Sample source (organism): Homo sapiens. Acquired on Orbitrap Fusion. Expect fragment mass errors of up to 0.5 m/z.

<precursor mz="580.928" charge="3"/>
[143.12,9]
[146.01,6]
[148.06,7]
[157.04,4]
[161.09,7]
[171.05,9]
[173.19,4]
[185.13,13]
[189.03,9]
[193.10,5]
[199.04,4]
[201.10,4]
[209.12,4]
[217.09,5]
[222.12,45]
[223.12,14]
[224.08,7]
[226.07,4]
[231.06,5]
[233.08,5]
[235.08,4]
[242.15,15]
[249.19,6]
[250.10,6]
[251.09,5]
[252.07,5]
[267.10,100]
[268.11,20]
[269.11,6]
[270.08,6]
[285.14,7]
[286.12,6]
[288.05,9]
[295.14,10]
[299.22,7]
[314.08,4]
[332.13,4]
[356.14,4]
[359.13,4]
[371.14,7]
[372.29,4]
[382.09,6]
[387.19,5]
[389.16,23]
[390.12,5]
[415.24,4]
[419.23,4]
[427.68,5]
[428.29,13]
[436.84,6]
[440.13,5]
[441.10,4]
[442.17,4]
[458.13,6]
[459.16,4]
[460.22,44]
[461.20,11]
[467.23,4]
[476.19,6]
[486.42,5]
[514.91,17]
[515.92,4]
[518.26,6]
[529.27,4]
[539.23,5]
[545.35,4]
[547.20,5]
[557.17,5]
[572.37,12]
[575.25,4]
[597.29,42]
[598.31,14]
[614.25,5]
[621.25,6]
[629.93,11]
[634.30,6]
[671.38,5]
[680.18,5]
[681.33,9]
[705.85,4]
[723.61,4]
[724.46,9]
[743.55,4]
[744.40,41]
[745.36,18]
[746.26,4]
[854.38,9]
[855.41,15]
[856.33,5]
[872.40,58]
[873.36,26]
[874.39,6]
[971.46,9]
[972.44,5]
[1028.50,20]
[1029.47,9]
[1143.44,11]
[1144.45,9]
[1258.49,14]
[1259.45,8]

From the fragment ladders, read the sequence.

Precursor m/z 580.928, charge 3+, neutral mass 1739.762 Da.

The y ladder begins at 19.018 (water plus a proton) and is read from the C-terminus:
y? 185.13: +166.11 = an unassigned stretch
y? 242.15: +57.02 = G
y? 389.16: +147.01 = F
y? 460.22: +71.06 = A
y? 597.29: +137.07 = H
y? 744.40: +147.11 = F
y? 872.40: +128.00 = K/Q
y? 971.46: +99.06 = V
y? 1028.50: +57.04 = G
y? 1143.44: +114.94 = D
y? 1258.49: +115.05 = D
End of the y ladder to MH+: 482.28 = an unassigned stretch

b fragments, read from the N-terminus, starting with one proton (1.007):
b2 295.14: +294.13 = possibly F + F, or F + M(+15.99), or M + Y, or M(+15.99) + M(+15.99)
b3 382.09: +86.95 = S

Joining the ladders at b 382.09 and y 1258.49: 101.20 = T

These singly charged ions give only part of the sequence: <294.13>STDDGV(K/Q)FHAFG<166.11>.

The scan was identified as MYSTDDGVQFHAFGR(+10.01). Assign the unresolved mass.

294.13 Da is MY, whose residues add up to 294.104.
166.11 Da is R(+10.01), whose residues add up to 166.109.
Its calculated mass is 1739.760 Da, and the precursor gives 1739.762.

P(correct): 99%
Assignments:
| m/z | ion |
|---|---|
| 185.13 | y1 |
| 242.15 | y2 |
| 389.16 | y3 |
| 460.22 | y4 |
| 597.29 | y5 |
| 744.40 | y6 |
| 872.40 | y7 |
| 436.84 | y7++ |
| 971.46 | y8 |
| 486.42 | y8++ |
| 1028.50 | y9 |
| 514.91 | y9++ |
| 1143.44 | y10 |
| 572.37 | y10++ |
| 1258.49 | y11 |
| 629.93 | y11++ |
| 295.14 | b2 |
| 382.09 | b3 |
| 371.14 | y3-H2O |
| 855.41 | y7-NH3 |
| 267.10 | a2 |
| 390.12 | y3 isotope |
| 461.20 | y4 isotope |
| 598.31 | y5 isotope |
| 745.36 | y6 isotope |
| 856.33 | y7-NH3 isotope |
| 873.36 | y7 isotope |
| 972.44 | y8 isotope |
| 1029.47 | y9 isotope |
| 1259.45 | y11 isotope |